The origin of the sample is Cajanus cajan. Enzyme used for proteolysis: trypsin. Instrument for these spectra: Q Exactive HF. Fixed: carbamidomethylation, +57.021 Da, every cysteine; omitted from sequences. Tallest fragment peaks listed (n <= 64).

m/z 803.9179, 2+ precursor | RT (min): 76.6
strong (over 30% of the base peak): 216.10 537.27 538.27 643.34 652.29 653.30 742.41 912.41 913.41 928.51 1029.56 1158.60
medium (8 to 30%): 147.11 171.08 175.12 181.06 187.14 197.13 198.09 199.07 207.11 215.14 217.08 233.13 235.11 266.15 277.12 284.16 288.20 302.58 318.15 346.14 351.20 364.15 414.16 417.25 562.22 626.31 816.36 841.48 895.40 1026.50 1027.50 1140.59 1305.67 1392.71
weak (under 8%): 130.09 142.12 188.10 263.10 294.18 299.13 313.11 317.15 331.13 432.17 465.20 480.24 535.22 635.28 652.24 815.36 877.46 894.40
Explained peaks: 643.34: y5+ | 1029.56: y9+ | 928.51: y8+ | 742.41: y6+ | 1158.60: y10+ | 841.48: y7+ | 207.11: SF-CO internal | 288.20: y2+ | 1392.71: y12+ | 284.16: b3-H2O+ | 235.11: SF internal | 215.14: b2+ | 364.15: SFE internal | 187.14: a2+ | 1140.59: y10-H2O+ | 277.12: FE internal | 1305.67: y11+ | 197.13: b2-H2O+ | 346.14: SFE-H2O internal | 626.31: y5-NH3+ | 175.12: y1+ | 417.25: y3+ | 465.20: TSFE internal
Peptide: LTSFETSVVPEEIR
Reliability: 99%
Mods: none; Calculated mass: 1605.8250 Da; Error: -2.3 ppm; Observed mass: 1605.821 Da